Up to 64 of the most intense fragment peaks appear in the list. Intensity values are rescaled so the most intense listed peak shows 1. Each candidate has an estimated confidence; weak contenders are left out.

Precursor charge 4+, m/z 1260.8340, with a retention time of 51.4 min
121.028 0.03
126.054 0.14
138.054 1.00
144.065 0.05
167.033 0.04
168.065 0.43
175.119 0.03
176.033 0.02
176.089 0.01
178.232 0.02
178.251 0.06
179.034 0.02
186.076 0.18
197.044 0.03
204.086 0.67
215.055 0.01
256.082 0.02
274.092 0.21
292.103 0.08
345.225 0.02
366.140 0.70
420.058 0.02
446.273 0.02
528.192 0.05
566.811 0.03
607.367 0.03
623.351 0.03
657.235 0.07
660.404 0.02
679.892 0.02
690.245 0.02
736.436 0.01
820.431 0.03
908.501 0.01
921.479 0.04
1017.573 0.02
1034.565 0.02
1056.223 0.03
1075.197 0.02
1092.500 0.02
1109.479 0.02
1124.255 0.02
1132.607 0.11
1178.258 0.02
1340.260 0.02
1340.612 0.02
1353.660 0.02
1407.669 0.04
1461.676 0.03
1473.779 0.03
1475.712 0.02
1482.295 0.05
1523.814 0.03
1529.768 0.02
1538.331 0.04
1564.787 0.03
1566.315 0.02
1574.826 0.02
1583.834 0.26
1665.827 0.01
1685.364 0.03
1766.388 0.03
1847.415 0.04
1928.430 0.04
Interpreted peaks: 138.05 (oxonium HexNAc fragment) | 144.07 (oxonium HexNAc fragment) | 168.07 (oxonium HexNAc-2H2O) | 175.12 (y1) | 186.08 (oxonium HexNAc-H2O) | 204.09 (oxonium HexNAc) | 274.09 (oxonium NeuAc-H2O) | 292.10 (oxonium NeuAc) | 345.23 (y3) | 366.14 (oxonium HexHexNAc) | 446.27 (y4) | 528.19 (oxonium Hex2HexNAc) | 566.81 (b10++) | 607.37 (b5) | 623.35 (b11++) | 657.24 (oxonium HexHexNAcNeuAc) | 660.40 (y6) | 679.89 (b12++) | 736.44 (b13++) | 820.43 (y7) | 908.50 (b17++) | 921.48 (y8) | 1017.57 (b9) | 1034.57 (y9) | 1056.22 (Y1+++) | 1132.61 (b10) | 1475.71 (y14-NH3) | 1482.30 (Y0++) | 1583.83 (Y1++) | 1685.36 (Y2++) | 1847.42 (Y4++)
Peptide: LSLHRPALEDLLLGSEAN[+2075.7299]LTC[+57.0215]TLTGLR as its M+1 isotope
Match confidence: strong
Mods: an N-glycan of composition HexNAc4Hex6NeuAc1 on N18 and carbamidomethylation on C21 | Molecular formula: C207H348N42O99S | Calculated mass: 5038.3208 Da | Intensity explained: 82% | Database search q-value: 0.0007 | Measured neutral mass: 5039.307 Da (M+1 peak) | Residues the ladder does not order: L1-R5, P6-E9, G14-A17, T22-L23, G25-L26

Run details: Recorded for this sample: organism: Homo sapiens; material: blood plasma, purified IgG; clinical group: benign prostatic hyperplasia; extract: HILIC N-glycopeptide enrichment. The protein sample was treated with trypsin for digestion. Precursors were fragmented using HCD; instrument: Orbitrap Fusion Lumos.